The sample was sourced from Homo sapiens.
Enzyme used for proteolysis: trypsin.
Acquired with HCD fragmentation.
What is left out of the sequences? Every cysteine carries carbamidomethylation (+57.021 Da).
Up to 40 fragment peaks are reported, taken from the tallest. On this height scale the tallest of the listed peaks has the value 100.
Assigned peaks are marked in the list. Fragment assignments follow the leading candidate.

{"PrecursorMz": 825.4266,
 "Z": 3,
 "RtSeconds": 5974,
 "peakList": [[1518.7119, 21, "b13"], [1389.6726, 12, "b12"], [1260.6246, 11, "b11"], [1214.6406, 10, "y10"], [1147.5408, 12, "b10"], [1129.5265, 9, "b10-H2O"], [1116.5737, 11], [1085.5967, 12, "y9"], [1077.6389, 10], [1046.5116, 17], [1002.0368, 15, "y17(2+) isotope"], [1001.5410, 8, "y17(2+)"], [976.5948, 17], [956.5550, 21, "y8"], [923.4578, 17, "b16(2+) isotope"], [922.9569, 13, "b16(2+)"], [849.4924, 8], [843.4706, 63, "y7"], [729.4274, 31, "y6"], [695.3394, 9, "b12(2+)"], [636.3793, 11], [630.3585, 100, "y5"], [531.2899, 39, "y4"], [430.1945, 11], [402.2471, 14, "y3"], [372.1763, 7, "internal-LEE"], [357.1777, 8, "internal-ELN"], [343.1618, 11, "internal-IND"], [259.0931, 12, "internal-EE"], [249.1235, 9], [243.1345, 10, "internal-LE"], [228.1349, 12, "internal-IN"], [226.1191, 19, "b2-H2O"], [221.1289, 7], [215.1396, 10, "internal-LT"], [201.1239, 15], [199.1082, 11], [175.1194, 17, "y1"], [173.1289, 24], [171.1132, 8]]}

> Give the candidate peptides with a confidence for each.
(carb)-SINDPEHPLTLEELNVVEQVR [0.99]

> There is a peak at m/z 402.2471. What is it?
mz=402.2471; ion=y3; description=the last 3 residues (QVR), charge 1+

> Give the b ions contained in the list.
b10, b11, b12, b13 and b16.